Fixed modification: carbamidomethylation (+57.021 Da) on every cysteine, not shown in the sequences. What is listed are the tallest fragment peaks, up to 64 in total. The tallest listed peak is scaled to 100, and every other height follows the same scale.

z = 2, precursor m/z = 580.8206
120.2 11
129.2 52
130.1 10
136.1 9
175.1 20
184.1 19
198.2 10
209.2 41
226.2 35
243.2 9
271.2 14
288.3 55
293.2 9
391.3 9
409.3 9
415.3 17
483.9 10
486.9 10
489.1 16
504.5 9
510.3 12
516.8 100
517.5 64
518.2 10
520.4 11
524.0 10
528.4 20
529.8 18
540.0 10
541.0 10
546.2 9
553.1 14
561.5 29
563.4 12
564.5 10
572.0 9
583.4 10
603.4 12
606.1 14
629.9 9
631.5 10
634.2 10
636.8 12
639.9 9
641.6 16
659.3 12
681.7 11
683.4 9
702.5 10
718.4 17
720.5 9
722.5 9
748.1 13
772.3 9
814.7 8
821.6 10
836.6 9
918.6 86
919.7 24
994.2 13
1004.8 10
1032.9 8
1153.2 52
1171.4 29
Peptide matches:
1. NKPTSEIMLK	firm
PTMs: none | Molecular formula: C50H89N13O16S | Calculated monoisotopic mass: 1159.6271 Da | Mass error: -0.4 ppm | Matched intensity: 25% | Observed mass: 1159.627 Da | Residues whose order the peaks leave open: M8-K10
Fragment matches: {"y1-H2O": 129.2, "b2-NH3": 226.2, "b2": 243.2, "y3": 391.3, "y4": 504.5, "b5-H2O": 510.3, "y9 2+": 524.0, "b5": 528.4, "parent-H2O 2+": 572.0, "y6": 720.5, "y7": 821.6, "y8": 918.6, "y8 isotope": 919.7}

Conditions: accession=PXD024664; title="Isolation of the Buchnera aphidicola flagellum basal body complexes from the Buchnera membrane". Source species: Buchnera aphidicola str. APS (Acyrthosiphon pisum). Recorded for this sample: strain: APS (symbiont of Acyrthosiphon pisum); material: Buchnera cells isolated from pea aphids; host: Acyrthosiphon pisum line LSR1, 4th instar. Proteolytic enzyme: trypsin. Instrument used: Orbitrap Fusion. Fragments were measured at unit resolution, so match them within 0.5 m/z.